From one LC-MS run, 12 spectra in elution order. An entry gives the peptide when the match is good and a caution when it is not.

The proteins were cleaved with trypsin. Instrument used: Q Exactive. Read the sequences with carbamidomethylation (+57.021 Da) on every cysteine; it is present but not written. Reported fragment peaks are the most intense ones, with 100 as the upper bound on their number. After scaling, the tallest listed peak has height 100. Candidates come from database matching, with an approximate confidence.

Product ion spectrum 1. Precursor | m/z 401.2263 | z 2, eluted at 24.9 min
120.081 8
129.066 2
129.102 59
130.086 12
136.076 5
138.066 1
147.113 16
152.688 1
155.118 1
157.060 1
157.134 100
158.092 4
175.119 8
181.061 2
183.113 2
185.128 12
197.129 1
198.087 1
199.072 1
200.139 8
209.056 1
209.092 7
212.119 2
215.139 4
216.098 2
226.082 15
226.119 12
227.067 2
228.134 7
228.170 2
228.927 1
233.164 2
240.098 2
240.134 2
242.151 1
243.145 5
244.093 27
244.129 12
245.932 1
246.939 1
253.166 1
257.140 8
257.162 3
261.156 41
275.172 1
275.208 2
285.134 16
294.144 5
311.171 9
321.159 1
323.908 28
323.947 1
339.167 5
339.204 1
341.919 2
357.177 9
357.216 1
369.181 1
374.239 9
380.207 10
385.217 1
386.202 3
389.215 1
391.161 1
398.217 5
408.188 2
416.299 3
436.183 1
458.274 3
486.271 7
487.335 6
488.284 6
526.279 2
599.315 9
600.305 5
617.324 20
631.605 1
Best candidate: AIENINK
Certainty: 90%
Competing matches: none in contention
Mods: none
Bond coverage: 5 of 6
Identified fragments: 147.113 [y1+] | 261.156 [y2+] | 374.239 [y3+] | 488.284 [y4+] | 617.324 [y5+] | 185.128 [b2+] | 129.102 [y1-H2O+] | 130.086 [y1-NH3+] | 243.145 [y2-H2O+] | 244.129 [y2-NH3+] | 357.216 [y3-NH3+] | 599.315 [y5-H2O+] | 157.134 [a2+] | 200.139 [NI-CO internal] | 216.098 [EN-CO internal] | 226.082 [EN-H2O internal] | 228.134 [NI internal] | 244.093 [EN internal] | 339.167 [IEN-H2O internal] | 357.177 [IEN internal]

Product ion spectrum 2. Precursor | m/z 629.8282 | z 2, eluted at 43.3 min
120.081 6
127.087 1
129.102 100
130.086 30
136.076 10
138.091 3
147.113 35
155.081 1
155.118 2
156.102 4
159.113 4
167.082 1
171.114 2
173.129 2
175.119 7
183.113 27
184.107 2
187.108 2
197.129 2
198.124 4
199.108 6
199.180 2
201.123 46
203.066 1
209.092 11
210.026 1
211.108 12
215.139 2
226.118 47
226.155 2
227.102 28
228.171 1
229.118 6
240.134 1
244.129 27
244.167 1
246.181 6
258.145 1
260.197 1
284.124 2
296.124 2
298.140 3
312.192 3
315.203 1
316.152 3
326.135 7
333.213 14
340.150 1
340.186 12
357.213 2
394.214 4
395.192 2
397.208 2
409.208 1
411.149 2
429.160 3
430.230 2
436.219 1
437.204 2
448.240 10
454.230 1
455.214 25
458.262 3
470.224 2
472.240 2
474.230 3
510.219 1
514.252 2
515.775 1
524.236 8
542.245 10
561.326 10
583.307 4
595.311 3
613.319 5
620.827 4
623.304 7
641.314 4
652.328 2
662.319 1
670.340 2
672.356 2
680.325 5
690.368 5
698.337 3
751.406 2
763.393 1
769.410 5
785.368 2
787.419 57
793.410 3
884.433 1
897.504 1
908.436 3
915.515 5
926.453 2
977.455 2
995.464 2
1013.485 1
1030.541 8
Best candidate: ELPDSKDVEVK
Certainty: 30%
Competing matches: ELPDSKDVVEK, 25%; anything else, 45%
These differ by one swap of neighbours.
Identified fragments, taking the likeliest candidate: 147.113 [y1+] | 246.181 [y2+] | 340.186 [b3+] | 455.214 [b4+] | 542.245 [b5+] | 670.340 [b6+] | 785.368 [b7+] | 884.433 [b8+] | 1013.485 [b9+] | 129.102 [y1-H2O+] | 130.086 [y1-NH3+] | 228.171 [y2-H2O+] | 357.213 [y3-H2O+] | 787.419 [y7-NH3+] | 394.214 [y7-NH3++] | 437.204 [b4-H2O+] | 524.236 [b5-H2O+] | 652.328 [b6-H2O+] | 995.464 [b9-H2O+] | 215.139 [a2+] | 312.192 [a3+] | 514.252 [a5+] | 620.827 [precursor-H2O++] | 430.230 [SKDV internal] | 472.240 [KDVE internal]

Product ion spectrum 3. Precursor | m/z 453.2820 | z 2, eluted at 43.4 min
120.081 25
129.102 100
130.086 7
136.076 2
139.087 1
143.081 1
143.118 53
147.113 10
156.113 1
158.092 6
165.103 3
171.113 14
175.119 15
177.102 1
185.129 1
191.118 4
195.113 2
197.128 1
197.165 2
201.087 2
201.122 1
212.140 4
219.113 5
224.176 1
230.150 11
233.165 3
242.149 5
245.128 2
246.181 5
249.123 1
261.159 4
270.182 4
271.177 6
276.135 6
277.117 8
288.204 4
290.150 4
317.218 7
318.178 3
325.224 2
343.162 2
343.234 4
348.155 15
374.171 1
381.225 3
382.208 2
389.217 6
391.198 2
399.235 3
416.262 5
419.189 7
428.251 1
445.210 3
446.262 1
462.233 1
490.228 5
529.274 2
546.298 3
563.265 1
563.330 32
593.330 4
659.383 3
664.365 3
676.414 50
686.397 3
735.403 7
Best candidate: TKIFQLR
Certainty: 85%
Competing matches: anything else, 15%
Mods: none
Bond coverage: 5 of 6
Identified fragments: 175.119 [y1+] | 288.204 [y2+] | 416.262 [y3+] | 563.330 [y4+] | 676.414 [y5+] | 230.150 [b2+] | 343.234 [b3+] | 158.092 [y1-NH3+] | 271.177 [y2-NH3+] | 399.235 [y3-NH3+] | 546.298 [y4-NH3+] | 659.383 [y5-NH3+] | 212.140 [b2-H2O+] | 325.224 [b3-H2O+] | 389.217 [IFQ internal] | 120.081 [Imm-F]
Looks chimeric with: AVAAFEAVK (2+, m/z 453.26): 147.113 [y1+] | 171.113 [b2+] | 242.149 [b3+] | 246.181 [y2+] | 317.218 [y3+] | 446.262 [y4+] | 593.330 [y5+] | 664.365 [y6+] | 735.403 [y7+]

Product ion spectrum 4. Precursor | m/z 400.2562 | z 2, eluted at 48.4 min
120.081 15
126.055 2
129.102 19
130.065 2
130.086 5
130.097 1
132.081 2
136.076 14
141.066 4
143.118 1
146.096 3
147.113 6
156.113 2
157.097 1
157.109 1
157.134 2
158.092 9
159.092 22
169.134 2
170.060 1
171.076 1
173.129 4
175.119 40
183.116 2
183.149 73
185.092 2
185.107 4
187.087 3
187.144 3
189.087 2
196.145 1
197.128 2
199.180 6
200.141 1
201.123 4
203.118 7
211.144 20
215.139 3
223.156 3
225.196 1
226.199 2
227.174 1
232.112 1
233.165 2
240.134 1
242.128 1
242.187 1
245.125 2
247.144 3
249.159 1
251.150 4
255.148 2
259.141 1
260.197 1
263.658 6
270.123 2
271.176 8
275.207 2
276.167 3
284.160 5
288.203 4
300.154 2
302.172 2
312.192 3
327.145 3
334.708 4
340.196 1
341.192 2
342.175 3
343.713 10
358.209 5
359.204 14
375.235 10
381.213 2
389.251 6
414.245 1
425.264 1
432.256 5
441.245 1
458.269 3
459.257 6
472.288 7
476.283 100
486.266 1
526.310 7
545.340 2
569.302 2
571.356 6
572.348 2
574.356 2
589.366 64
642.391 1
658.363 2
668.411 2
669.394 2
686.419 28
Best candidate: LPITSLR
Certainty: 98%
Competing matches: none in contention
Mods: none
Bond coverage: 6 of 6
Identified fragments: 175.119 [y1+] | 288.203 [y2+] | 375.235 [y3+] | 476.283 [y4+] | 589.366 [y5+] | 686.419 [y6+] | 343.713 [y6++] | 211.144 [b2+] | 157.109 [y1-H2O+] | 158.092 [y1-NH3+] | 271.176 [y2-NH3+] | 358.209 [y3-NH3+] | 458.269 [y4-H2O+] | 459.257 [y4-NH3+] | 571.356 [y5-H2O+] | 668.411 [y6-H2O+] | 669.394 [y6-NH3+] | 334.708 [y6-H2O++] | 183.149 [a2+] | 171.076 [TS-H2O internal] | 173.129 [SL-CO internal] | 187.144 [IT-CO internal] | 189.087 [TS internal] | 197.128 [IT-H2O internal] | 201.123 [SL internal] | 215.139 [IT internal] | 284.160 [ITS-H2O internal] | 302.172 [ITS internal] | 312.192 [PIT internal]

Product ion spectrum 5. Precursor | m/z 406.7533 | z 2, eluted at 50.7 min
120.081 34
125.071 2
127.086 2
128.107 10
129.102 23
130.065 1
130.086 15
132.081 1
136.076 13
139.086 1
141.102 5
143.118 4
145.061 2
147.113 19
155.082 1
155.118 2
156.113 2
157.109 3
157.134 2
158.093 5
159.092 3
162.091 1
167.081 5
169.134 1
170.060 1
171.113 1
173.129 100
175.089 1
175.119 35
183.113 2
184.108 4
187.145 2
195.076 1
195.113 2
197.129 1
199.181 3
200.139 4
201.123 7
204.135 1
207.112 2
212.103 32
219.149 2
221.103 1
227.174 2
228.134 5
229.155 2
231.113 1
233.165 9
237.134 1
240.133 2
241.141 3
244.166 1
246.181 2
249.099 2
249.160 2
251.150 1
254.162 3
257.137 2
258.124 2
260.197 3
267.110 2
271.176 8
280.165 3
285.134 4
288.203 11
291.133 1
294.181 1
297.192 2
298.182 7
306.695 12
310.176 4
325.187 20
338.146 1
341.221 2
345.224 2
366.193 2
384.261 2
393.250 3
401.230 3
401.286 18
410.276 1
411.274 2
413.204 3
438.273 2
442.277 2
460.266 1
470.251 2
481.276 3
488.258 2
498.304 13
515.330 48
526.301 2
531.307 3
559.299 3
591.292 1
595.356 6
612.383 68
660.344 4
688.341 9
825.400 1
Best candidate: SIPNIIR
Certainty: 80%
Competing matches: anything else, 20%
Identified fragments: 175.119 [y1+] | 288.203 [y2+] | 401.286 [y3+] | 515.330 [y4+] | 612.383 [y5+] | 306.695 [y5++] | 201.123 [b2+] | 157.109 [y1-H2O+] | 158.093 [y1-NH3+] | 271.176 [y2-NH3+] | 384.261 [y3-NH3+] | 498.304 [y4-NH3+] | 595.356 [y5-NH3+] | 183.113 [b2-H2O+] | 280.165 [b3-H2O+] | 173.129 [a2+] | 184.108 [PN-CO internal] | 199.181 [II-CO internal] | 200.139 [NI-CO internal] | 212.103 [PN internal] | 227.174 [II internal] | 228.134 [NI internal] | 325.187 [IPN internal] | 341.221 [NII internal] | 438.273 [IPNI internal]

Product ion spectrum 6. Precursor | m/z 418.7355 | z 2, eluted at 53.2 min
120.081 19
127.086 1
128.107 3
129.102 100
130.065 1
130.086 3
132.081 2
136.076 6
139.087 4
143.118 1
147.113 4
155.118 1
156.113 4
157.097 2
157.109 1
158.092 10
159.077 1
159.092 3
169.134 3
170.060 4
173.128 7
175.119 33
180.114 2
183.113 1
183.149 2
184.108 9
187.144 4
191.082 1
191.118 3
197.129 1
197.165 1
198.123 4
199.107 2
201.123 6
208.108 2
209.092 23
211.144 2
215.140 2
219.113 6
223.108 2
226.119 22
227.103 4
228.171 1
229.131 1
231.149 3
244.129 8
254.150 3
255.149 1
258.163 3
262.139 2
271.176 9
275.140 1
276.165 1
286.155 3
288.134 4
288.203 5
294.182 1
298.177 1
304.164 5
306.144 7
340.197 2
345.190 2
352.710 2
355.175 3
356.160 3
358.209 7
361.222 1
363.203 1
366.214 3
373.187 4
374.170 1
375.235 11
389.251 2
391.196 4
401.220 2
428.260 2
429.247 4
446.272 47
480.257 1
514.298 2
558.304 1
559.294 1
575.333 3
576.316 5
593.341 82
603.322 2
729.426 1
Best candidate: none found

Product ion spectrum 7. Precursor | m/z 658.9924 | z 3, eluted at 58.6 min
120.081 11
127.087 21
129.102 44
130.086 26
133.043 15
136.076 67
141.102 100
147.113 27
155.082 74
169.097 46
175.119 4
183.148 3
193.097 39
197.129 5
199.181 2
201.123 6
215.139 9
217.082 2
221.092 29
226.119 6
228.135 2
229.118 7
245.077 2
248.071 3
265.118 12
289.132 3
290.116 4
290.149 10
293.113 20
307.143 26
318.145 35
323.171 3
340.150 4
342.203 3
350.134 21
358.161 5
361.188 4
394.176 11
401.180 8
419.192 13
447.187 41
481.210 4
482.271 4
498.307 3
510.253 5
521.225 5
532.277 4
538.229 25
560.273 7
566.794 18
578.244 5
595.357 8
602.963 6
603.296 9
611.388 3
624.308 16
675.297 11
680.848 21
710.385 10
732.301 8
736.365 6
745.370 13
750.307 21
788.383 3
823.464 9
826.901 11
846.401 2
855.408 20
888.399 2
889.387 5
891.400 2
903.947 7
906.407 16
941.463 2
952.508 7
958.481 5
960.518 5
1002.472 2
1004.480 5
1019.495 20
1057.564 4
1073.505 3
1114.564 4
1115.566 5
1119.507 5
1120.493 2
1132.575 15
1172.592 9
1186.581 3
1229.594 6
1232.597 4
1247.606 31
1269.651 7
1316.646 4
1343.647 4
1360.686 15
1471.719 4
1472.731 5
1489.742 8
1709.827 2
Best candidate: PAPGYEIDIIRPDGSSCK
Certainty: 90%
Competing matches: none in contention
Mods: only the fixed ones
Bond coverage: 15 of 17
Identified fragments: 147.113 [y1+] | 307.143 [y2+] | 394.176 [y3+] | 481.210 [y4+] | 538.229 [y5+] | 750.307 [y7+] | 906.407 [y8+] | 1019.495 [y9+] | 510.253 [y9++] | 1132.575 [y10+] | 566.794 [y10++] | 1247.606 [y11+] | 624.308 [y11++] | 1360.686 [y12+] | 680.848 [y12++] | 1489.742 [y13+] | 745.370 [y13++] | 826.901 [y14++] | 1709.827 [y15+] | 855.408 [y15++] | 903.947 [y16++] | 602.963 [y16+++] | 169.097 [b2+] | 323.171 [b4+] | 129.102 [y1-H2O+] | 130.086 [y1-NH3+] | 289.132 [y2-H2O+] | 290.116 [y2-NH3+] | 732.301 [y7-H2O+] | 888.399 [y8-H2O+] | 889.387 [y8-NH3+] | 1002.472 [y9-NH3+] | 1114.564 [y10-H2O+] | 1115.566 [y10-NH3+] | 1229.594 [y11-H2O+] | 1343.647 [y12-NH3+] | 1471.719 [y13-H2O+] | 736.365 [y13-H2O++] | 846.401 [y15-H2O++] | 141.102 [a2+] | 127.087 [PG-CO internal] | 155.082 [PG internal] | 193.097 [GY-CO internal] | 201.123 [ID-CO internal] | 221.092 [GY internal] | 226.119 [APG internal] | 229.118 [ID internal] | 248.071 [SC internal] | 265.118 [YE-CO internal] | 293.113 [YE internal] | 318.145 [PGY internal] | 340.150 [EID-H2O internal] | 342.203 [IDI internal] | 350.134 [GYE internal] | 358.161 [EID internal] | 447.187 [PGYE internal] | 482.271 [IRPD internal] | 498.307 [DIIR internal] | 521.225 [YEID internal] | 560.273 [PGYEI internal] | 675.297 [PGYEID internal] | 133.043 [Imm-C(cam)] | 136.076 [Imm-Y] | 603.296 [y16+++ M+1] | 1472.731 [y13-H2O+ M+1]

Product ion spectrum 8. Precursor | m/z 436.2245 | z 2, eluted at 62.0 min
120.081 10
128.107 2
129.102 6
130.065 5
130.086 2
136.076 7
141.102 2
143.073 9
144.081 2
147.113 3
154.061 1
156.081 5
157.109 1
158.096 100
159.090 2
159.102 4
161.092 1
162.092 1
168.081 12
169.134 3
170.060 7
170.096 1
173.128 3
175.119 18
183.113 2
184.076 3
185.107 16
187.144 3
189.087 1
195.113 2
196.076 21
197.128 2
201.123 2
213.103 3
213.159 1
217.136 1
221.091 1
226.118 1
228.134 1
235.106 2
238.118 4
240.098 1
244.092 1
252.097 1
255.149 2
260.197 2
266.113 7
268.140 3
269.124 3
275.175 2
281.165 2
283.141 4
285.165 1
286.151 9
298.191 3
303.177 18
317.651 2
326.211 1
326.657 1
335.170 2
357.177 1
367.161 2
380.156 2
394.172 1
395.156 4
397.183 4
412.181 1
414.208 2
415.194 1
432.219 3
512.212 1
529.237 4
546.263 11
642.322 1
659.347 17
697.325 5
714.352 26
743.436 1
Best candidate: REEPGQR
Certainty: 35%
Competing matches: anything else, 65%
Identified fragments: 175.119 [y1+] | 303.177 [y2+] | 286.151 [b2+] | 415.194 [b3+] | 697.325 [b6+] | 157.109 [y1-H2O+] | 285.165 [y2-H2O+] | 268.140 [b2-H2O+] | 269.124 [b2-NH3+] | 397.183 [b3-H2O+]

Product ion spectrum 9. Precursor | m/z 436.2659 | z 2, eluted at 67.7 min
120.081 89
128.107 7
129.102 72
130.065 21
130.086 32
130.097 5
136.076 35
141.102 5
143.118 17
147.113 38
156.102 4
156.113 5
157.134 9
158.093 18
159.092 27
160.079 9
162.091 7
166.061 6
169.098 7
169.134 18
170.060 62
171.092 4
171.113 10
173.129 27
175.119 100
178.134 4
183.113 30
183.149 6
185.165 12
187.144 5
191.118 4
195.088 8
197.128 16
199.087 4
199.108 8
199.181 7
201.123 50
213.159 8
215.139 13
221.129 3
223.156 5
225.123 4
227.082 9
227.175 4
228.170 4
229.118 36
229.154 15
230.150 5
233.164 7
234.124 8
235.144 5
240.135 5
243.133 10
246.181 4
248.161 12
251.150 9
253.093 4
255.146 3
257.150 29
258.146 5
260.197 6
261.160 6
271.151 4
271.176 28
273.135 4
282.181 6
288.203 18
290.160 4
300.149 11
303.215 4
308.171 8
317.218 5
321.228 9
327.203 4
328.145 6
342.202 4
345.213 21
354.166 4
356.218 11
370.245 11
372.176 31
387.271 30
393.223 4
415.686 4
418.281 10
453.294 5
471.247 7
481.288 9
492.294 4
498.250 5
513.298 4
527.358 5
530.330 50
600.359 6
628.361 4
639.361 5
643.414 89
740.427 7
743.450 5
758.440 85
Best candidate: EVLELLR
Certainty: 40%
Competing matches: anything else, 60%
Identified fragments: 175.119 [y1+] | 288.203 [y2+] | 530.330 [y4+] | 643.414 [y5+] | 229.118 [b2+] | 342.202 [b3+] | 471.247 [b4+] | 158.093 [y1-NH3+] | 271.176 [y2-NH3+] | 513.298 [y4-NH3+] | 201.123 [a2+] | 356.218 [LEL internal]

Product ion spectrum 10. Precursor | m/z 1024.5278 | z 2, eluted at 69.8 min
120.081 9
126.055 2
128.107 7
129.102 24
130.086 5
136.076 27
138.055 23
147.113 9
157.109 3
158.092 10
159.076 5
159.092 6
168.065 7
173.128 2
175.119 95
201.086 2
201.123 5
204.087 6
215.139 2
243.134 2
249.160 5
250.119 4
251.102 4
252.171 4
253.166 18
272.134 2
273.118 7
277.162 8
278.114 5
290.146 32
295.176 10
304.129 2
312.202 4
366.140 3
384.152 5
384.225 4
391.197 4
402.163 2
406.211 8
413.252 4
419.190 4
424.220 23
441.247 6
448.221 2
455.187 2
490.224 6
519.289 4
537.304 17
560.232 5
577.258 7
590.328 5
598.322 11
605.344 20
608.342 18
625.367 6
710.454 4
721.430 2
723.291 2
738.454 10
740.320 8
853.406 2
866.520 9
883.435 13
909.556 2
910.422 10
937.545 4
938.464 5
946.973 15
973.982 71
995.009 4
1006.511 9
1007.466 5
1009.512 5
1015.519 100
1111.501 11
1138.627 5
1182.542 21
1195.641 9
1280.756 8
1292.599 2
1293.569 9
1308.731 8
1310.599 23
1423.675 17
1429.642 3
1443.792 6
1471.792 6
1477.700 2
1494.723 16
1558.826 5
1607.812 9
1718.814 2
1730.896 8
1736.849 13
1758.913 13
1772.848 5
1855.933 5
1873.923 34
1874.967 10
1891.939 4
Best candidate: VGQLRALWEETSFQLDR
Certainty: 75%
Competing matches: anything else, 25%
Identified fragments: 175.119 [y1+] | 290.146 [y2+] | 1310.599 [y10+] | 1423.675 [y11+] | 1494.723 [y12+] | 1891.939 [y15+] | 625.367 [b6+] | 738.454 [b7+] | 1758.913 [b15+] | 1873.923 [b16+] | 157.109 [y1-H2O+] | 158.092 [y1-NH3+] | 272.134 [y2-H2O+] | 273.118 [y2-NH3+] | 1292.599 [y10-H2O+] | 1293.569 [y10-NH3+] | 1477.700 [y12-NH3+] | 1874.967 [y15-NH3+] | 537.304 [b5-NH3+] | 608.342 [b6-NH3+] | 721.430 [b7-NH3+] | 1855.933 [b16-H2O+] | 129.102 [a2+] | 1015.519 [precursor-H2O++] | 120.081 [Imm-F] | 159.092 [Imm-W]

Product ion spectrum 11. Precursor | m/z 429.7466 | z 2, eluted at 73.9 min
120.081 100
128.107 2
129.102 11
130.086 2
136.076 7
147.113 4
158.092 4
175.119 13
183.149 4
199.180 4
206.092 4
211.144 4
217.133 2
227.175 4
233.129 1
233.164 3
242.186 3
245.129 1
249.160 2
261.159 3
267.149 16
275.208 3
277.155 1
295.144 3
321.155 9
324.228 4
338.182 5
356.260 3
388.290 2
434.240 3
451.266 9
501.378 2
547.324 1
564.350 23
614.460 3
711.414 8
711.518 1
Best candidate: FLHSNIK
Certainty: 25%
Competing matches: anything else, 75%
Identified fragments: 147.113 [y1+] | 711.414 [y6+] | 261.159 [b2+] | 129.102 [y1-H2O+] | 130.086 [y1-NH3+] | 242.186 [y2-H2O+] | 233.164 [a2+] | 338.182 [LHS internal] | 120.081 [Imm-F]

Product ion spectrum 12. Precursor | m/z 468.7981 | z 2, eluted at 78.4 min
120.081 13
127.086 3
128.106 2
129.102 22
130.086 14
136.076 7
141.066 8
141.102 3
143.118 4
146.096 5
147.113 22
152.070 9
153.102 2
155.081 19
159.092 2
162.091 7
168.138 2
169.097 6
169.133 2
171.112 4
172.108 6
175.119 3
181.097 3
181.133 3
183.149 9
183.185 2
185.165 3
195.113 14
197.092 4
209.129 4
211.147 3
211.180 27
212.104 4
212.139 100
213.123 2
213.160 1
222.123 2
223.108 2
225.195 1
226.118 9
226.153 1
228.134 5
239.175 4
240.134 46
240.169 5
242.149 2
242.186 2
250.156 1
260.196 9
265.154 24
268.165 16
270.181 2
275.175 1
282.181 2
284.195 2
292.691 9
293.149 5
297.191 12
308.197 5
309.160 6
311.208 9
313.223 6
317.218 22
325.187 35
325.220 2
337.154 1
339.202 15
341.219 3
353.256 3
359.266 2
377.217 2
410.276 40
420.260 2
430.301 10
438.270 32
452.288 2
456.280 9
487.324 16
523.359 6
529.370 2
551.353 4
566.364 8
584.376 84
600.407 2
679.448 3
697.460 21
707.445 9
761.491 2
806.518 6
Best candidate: unknown